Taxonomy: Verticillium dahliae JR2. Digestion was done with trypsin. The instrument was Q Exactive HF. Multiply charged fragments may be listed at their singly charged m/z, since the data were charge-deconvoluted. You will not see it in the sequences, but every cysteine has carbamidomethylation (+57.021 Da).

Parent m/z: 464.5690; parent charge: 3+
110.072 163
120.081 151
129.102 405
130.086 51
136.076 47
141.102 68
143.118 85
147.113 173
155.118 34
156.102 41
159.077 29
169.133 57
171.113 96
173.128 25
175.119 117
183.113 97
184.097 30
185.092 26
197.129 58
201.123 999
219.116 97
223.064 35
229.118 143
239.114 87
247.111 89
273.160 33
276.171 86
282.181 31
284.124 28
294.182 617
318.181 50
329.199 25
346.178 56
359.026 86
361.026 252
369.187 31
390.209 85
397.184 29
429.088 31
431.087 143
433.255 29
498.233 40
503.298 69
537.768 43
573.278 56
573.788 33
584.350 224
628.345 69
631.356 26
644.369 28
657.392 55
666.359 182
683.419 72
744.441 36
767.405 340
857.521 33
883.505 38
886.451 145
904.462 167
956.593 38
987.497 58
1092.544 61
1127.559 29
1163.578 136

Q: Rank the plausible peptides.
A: DLASTHTYLSQR (prob. 99%)

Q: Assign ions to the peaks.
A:
201.123  a2
767.405  y6
666.359  y5
904.462  y7
110.072  immonium H
886.451  y7-H2O
229.118  b2
1163.578  y10
175.119  y1
239.114  int(TH)
390.209  y3
503.298  y4
1092.544  y9
987.497  y8-H2O
136.076  immonium Y
537.768  y9-H2O²⁺
397.184  int(ASTH)
159.077  int(AS)

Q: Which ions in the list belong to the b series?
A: b2.